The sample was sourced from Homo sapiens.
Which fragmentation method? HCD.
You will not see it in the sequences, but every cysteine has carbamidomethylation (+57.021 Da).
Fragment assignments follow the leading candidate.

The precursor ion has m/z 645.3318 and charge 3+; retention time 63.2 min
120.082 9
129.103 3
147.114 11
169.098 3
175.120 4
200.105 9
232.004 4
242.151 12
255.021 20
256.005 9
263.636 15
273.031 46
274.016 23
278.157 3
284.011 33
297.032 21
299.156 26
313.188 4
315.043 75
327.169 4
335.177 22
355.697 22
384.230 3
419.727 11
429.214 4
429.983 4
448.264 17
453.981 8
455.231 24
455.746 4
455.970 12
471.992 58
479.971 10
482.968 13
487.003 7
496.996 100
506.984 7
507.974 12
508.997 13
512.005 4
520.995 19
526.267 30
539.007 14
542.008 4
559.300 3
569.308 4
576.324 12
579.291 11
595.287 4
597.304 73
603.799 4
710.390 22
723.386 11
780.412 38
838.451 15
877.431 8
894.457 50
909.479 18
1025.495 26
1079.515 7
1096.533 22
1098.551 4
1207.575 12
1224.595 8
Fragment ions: 147.114 is y1 +K | 278.157 is y2 +M | 335.177 is y3 +G | 448.264 is y4 +I | 576.324 is y5 +Q | 723.386 is y6 +F | 780.412 is y7 +G | 894.457 is y8 +N | 1025.495 is y9 +M | 1096.533 is y10 +A | 1224.595 is y11 +Q | 169.098 is b2 +PA | 327.169 is b4 +SA | 455.231 is b5 +Q | 526.267 is b6 +A | 597.304 is b7 +A | 710.390 is b8 +I | 838.451 is b9 +Q | 909.479 is b10 +A | 129.103 is y1-H2O | 559.300 is y5-NH3 | 877.431 is y8-NH3 | 1079.515 is y10-NH3 | 1207.575 is y11-NH3 | 579.291 is b7-H2O | 569.308 is a7 | 200.105 is int AQ | 242.151 is int IQ | 313.188 is int AIQ | 384.230 is int QAAI | 120.082 is immonium F
Proposed peptide: PASAQAAIQAMNGFQIGMK
ID confidence: 99%
Chemical formula: C83H136N24O25S2
Calculated mass: 1932.9550 Da
Backbone bonds with an ion: 16 of 18
Precursor neutral mass: 1932.974 Da
Residues the ladder does not order: P1-A2, S3-A4